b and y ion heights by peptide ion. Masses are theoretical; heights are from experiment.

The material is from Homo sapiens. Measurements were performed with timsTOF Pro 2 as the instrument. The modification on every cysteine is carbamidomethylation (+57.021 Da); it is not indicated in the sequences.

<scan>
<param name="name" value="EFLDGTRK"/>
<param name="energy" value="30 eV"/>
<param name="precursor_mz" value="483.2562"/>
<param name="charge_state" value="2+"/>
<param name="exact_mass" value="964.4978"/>
<mz>277.118 303.214 461.283 576.310 689.394 819.400 836.462</mz>
<intensity>65 65 69 100 54 57 62</intensity>
<ann>"b2" "y2" "y4" "y5" "y6" "b7" "y7"</ann>
</scan>

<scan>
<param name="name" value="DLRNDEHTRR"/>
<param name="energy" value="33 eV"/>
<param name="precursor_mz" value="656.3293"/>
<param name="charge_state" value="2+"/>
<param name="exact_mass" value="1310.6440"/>
<mz>569.327 614.289 698.369 743.332 813.396 1137.540</mz>
<intensity>36 73 97 38 24 100</intensity>
<ann>"y4" "b5" "y5" "b6" "y6" "b9"</ann>
</scan>

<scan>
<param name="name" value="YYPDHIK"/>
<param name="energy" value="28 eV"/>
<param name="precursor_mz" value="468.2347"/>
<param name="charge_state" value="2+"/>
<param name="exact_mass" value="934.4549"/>
<mz>260.197 397.256 512.283 609.336 772.399</mz>
<intensity>39 71 21 100 20</intensity>
<ann>"y2" "y3" "y4" "y5" "y6"</ann>
</scan>

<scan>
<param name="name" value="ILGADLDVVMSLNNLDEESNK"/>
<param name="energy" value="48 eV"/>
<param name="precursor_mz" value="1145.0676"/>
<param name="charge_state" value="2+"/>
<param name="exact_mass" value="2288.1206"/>
<mz>284.197 348.188 470.261 477.230 583.345 606.273 698.372 721.300 797.440 834.384 896.509 948.427 1027.549 1062.470 1114.581 1175.554 1227.665 1262.586 1341.708 1393.626 1492.695 1591.763</mz>
<intensity>40 51 29 63 45 23 47 31 100 47 29 42 51 39 15 22 44 65 40 43 22 24</intensity>
<ann>"b3" "y3" "b5" "y4" "b6" "y5" "b7" "y6" "b8" "y7" "b9" "y8" "b10" "y9" "b11" "y10" "b12" "y11" "b13" "y12" "y13" "y14"</ann>
</scan>

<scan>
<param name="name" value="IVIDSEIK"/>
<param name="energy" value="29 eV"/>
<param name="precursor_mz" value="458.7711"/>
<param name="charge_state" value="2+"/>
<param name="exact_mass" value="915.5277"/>
<mz>476.271 591.298 704.383 770.429 803.451</mz>
<intensity>20 64 100 68 81</intensity>
<ann>"y4" "y5" "y6" "b7" "y7"</ann>
</scan>

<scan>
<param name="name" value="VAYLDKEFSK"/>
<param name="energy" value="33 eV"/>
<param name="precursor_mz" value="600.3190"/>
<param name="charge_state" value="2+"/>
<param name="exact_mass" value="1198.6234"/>
<mz>234.145 334.176 381.213 562.287 638.351 753.378 866.462 1029.525</mz>
<intensity>36 25 100 57 43 50 63 39</intensity>
<ann>"y2" "b3" "y3" "b5" "y5" "y6" "y7" "y8"</ann>
</scan>

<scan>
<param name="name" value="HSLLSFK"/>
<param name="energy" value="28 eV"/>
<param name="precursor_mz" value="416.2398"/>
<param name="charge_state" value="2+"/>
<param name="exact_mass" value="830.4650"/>
<mz>225.098 294.181 338.182 381.213 451.266 494.297 538.298 607.381 685.367 694.413</mz>
<intensity>70 89 57 52 97 100 75 77 74 83</intensity>
<ann>"b2" "y2" "b3" "y3" "b4" "y4" "b5" "y5" "b6" "y6"</ann>
</scan>

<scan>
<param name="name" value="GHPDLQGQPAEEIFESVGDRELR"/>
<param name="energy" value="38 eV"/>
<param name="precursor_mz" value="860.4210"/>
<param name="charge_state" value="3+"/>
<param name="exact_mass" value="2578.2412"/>
<mz>520.251 648.310 688.374 833.390 873.936 966.477 1030.506 1087.048 1193.088</mz>
<intensity>44 47 71 45 46 48 64 100 61</intensity>
<ann>"b5" "b6" "y5" "b8" "y15^2" "y17^2" "y18^2" "y19^2" "y21^2"</ann>
</scan>